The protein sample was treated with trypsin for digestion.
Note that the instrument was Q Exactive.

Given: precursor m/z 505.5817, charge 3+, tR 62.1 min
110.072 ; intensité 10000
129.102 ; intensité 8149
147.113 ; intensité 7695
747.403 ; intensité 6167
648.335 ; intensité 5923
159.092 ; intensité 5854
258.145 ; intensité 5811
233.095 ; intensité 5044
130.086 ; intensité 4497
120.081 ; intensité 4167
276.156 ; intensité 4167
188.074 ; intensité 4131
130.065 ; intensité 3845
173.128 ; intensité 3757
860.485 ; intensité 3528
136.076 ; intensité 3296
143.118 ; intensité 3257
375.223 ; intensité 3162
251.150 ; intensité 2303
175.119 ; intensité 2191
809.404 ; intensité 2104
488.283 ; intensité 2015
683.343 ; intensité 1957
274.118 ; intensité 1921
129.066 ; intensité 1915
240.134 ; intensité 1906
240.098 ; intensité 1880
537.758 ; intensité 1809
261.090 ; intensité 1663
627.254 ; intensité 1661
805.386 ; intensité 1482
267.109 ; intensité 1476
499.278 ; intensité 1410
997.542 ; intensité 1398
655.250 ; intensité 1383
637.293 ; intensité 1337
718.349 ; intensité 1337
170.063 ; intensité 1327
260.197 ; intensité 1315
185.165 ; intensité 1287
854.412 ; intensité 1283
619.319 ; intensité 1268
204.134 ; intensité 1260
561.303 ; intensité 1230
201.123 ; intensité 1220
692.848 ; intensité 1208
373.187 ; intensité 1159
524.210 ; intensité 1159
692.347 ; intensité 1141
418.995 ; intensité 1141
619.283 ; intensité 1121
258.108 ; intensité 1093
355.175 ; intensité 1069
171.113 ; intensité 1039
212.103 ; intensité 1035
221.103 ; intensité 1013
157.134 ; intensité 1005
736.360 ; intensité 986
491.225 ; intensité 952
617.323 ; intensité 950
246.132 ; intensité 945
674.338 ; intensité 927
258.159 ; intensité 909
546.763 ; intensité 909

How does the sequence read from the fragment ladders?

Precursor at m/z 505.5817 and 3+, hence neutral mass 1513.723 Da.

y ions, from the C-terminus, starting at water plus a proton (19.018):
y1 147.113: +128.095 = K
y2 276.156: +129.043 = E
y3 375.223: +99.067 = V
y4 561.303: +186.080 = W
y5 648.335: +87.032 = S
y6 747.403: +99.068 = V
y7 860.485: +113.082 = L/I
y8 997.542: +137.057 = H
Going from the last y ion to the whole peptide (MH+): 517.19 = a stretch of undetermined residues

Starting from a proton (1.007), the b series reads from the N-terminus:
b2 261.090: +260.083 = a mass that would fit E + M
b ion 655.250: +394.160 = a stretch of undetermined residues

Between the cleavages of b 261.090 and y 997.542, by the precursor mass: 257.11 = a mass that would fit A + W, or E + Q

Reading, N- to C-terminus: <gap 260.083><gap 257.11>HLVSWVEK (unresolved stretches are given as masses). L = Leu or Ile.

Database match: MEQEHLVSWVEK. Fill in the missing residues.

Gap 260.083 -> ME (260.083)
Gap 257.11 -> QE (257.101)
Whole peptide: calculated 1513.724 Da, measured 1513.723.

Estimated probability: 0.99
Annotation: 110.072 (imm(H)), 129.102 (y1-H2O), 130.086 (y1-NH3), 147.113 (y1), 159.092 (imm(W)), 233.095 (a2), 240.098 (internal-EQ-H2O), 251.150 (internal-HL), 258.108 (internal-EQ), 258.145 (y2-H2O), 261.090 (b2), 267.109 (internal-EH), 274.118 (internal-SW), 276.156 (y2), 355.175 (internal-VSW-H2O), 373.187 (internal-VSW), 375.223 (y3), 499.278 (y8++), 524.210 (internal-EQEH), 561.303 (y4), 619.319 (y10-NH3++), 627.254 (a5), 648.335 (y5), 655.250 (b5), 683.343 (y11-H2O++), 692.347 (y11++), 692.848 (y11++ M+1), 747.403 (y6), 860.485 (y7), 997.542 (y8)